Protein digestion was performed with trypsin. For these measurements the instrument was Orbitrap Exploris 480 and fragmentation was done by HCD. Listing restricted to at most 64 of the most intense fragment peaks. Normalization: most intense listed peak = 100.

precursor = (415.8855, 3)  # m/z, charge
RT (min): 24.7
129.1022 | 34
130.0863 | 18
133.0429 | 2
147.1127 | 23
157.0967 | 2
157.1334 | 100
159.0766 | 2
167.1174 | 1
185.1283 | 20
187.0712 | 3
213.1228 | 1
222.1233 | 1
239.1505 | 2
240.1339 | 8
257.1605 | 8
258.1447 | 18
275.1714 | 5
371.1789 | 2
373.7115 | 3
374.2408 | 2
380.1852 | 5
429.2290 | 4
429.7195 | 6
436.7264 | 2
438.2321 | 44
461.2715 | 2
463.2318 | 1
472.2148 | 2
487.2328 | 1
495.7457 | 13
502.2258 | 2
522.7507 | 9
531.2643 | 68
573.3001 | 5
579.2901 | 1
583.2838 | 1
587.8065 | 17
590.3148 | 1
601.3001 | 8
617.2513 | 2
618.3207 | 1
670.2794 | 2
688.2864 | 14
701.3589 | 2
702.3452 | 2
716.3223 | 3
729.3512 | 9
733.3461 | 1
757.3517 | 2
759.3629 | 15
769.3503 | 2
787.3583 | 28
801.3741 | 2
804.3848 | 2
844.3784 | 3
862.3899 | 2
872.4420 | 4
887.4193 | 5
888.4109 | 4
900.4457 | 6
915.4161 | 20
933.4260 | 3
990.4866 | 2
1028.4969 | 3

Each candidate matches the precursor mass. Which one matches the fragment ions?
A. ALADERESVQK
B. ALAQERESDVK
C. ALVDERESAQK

Answer: A
How many b and y ions does each candidate match? 12 for A, 6 for B and 6 for C.

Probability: 99%
Matched peaks: y1-H2O (129.1022), y1-NH3 (130.0863), y1 (147.1127), a2 (157.1334), AD-CO internal (159.0766), b2-H2O (167.1174), b2 (185.1283), AD internal (187.0712), y2-H2O (257.1605), y2-NH3 (258.1447), y2 (275.1714), y6++ (373.7115), y3 (374.2408), y7-H2O++ (429.2290), y7-NH3++ (429.7195), y7++ (438.2321), y4 (461.2715), ADER internal (472.2148), y8-NH3++ (487.2328), y8++ (495.7457), ERES internal (502.2258), y9-NH3++ (522.7507), y9++ (531.2643), y10-NH3++ (579.2901), y10++ (587.8065), y5 (590.3148), y8 (990.4866)